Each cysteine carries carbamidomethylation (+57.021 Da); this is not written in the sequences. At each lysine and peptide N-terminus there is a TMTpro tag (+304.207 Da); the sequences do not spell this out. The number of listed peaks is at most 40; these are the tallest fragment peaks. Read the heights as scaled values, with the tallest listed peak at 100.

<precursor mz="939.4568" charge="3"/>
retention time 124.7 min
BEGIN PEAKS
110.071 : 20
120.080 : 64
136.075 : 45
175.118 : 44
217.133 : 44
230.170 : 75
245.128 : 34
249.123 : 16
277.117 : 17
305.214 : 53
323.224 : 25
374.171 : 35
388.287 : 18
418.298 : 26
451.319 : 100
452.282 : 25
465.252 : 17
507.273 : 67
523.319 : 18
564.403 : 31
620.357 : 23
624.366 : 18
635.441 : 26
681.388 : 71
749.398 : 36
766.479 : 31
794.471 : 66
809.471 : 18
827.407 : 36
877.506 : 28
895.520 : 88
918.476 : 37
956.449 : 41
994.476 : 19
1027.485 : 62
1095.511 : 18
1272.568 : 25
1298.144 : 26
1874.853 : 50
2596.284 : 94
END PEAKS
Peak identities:
- y1, 175.118
- y7, 827.407
- y8, 956.449
- y9, 1027.485
- y11, 1272.568
- b1, 452.282
- b2, 523.319
- b3, 624.366
- b4, 681.388
- b5, 794.471
- b6, 895.520
- b6-H2O, 877.506
- a5, 766.479
- PFE internal, 374.171
- imm. F, 120.080
- imm. Y, 136.075
- cleaved tag, 305.214
Top hit: FATGITPFEFENMAESTGMYLR (confidence 99%)
Formula: C121[13C]7H191N27[15N]2O38S2 | Intensity explained: 47% | Precursor neutral mass: 2815.349 Da | Order taken from the database: P7-E11, N12-M13, S16-L21

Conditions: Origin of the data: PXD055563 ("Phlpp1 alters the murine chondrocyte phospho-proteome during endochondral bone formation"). This one is from Mus musculus. Sample details: material: chondrocytes; extract: total protein (unenriched); fraction: 10. Cleaved with trypsin. These spectra were measured on Orbitrap Fusion Lumos.